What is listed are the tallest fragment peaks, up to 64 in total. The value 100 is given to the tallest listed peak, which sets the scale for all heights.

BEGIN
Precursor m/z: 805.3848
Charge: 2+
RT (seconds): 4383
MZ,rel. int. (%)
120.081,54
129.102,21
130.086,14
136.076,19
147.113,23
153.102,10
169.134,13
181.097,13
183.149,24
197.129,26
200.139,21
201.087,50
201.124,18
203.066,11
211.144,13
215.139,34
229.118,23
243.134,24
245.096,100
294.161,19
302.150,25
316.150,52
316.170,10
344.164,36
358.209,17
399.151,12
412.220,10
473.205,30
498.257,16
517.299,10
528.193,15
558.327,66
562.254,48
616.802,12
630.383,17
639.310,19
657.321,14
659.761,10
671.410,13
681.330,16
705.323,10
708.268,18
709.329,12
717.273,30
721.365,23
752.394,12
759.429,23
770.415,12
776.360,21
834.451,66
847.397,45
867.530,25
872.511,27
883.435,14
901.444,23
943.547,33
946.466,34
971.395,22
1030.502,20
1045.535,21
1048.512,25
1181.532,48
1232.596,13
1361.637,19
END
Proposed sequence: LGEGTGAALMFPM[Oxidation]VEA
Posterior probability: 0.90
Competing matches: none
Calculated monoisotopic mass: 1608.7528 Da
Precursor error: +1.4 ppm
Backbone bonds with an ion: 3 of 15
From protein: Nicotinate-nucleotide--dimethylbenzimidazole phosphoribosyltransferase (cobT, A0A857DIK5)
Protein positions: 336-351
Protein's organism: Dehalobacter restrictus
Peptide ends: one end was not made by the enzyme
Order taken from the database: L1-A8, L9-M10, P12-A16
Fragment assignments:
120.081 → immonium F
201.087 → y2-H2O
562.254 → y5
1048.512 → b11
901.444 → b10
776.360 → y7-CH4SO
1030.502 → b11-H2O
639.310 → b8-H2O
498.257 → y5-CH4SO
657.321 → b8
883.435 → b10-H2O
709.329 → y6
752.394 → b9-H2O
153.102 → b2-H2O

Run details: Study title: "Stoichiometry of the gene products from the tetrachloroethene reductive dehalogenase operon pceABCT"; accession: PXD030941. The sample was prepared from Dehalobacter restrictus. The digest was prepared with trypsin. Instrument: Orbitrap Exploris 480; fragmentation: HCD.